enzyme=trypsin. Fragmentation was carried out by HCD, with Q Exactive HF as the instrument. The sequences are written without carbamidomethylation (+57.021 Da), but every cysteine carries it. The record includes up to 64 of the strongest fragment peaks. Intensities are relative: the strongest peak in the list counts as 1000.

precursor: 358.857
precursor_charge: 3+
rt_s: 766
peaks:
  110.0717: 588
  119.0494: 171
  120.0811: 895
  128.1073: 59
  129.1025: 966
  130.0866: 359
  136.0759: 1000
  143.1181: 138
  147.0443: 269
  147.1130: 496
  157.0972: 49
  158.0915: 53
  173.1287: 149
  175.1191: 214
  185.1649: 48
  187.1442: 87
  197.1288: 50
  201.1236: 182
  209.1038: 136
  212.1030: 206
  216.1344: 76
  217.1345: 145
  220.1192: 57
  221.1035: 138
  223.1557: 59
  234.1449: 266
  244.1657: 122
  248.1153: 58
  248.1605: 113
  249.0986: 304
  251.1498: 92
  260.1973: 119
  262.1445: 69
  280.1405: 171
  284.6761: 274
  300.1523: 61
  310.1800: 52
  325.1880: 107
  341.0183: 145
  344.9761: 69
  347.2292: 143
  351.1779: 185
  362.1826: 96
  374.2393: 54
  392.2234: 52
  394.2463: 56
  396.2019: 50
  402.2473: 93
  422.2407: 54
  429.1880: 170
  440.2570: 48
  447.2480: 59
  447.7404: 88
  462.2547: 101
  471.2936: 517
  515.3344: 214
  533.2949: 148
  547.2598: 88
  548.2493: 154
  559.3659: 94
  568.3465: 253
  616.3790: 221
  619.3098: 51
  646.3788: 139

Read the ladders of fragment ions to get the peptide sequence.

In neutral form, the 3+ precursor at m/z 358.857 has a mass of 1073.549 Da.

y series, C-terminal residue first, counted from water plus a proton (19.018):
y1 147.1130: +128.0952 = K
y2 234.1449: +87.0319 = S
y3 347.2292: +113.0843 = L/I
y4 462.2547: +115.0255 = D
y5 533.2949: +71.0402 = A
y6 646.3788: +113.0839 = L/I
From: last y ion; to: whole peptide (MH+); difference: 428.18 = a gap, left open

Together the steps give {428.18}LADLSK, with each open stretch written as its mass. Mass does not tell L from I, so L stands for either.

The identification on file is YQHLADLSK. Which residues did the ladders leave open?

The gap of 428.18 is YQH, calculated 428.181.
The peptide's calculated mass is 1073.551 Da.

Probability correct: 0.99
Peak labels: 110.07 immonium H; 129.10 y1-H2O; 130.09 y1-NH3; 136.08 immonium Y; 147.11 y1; 216.13 y2-H2O; 234.14 y2; 347.23 y3; 392.22 y7++; 429.19 b3; 447.25 y8-H2O++; 447.74 y8-NH3++; 462.25 y4; 533.29 y5; 646.38 y6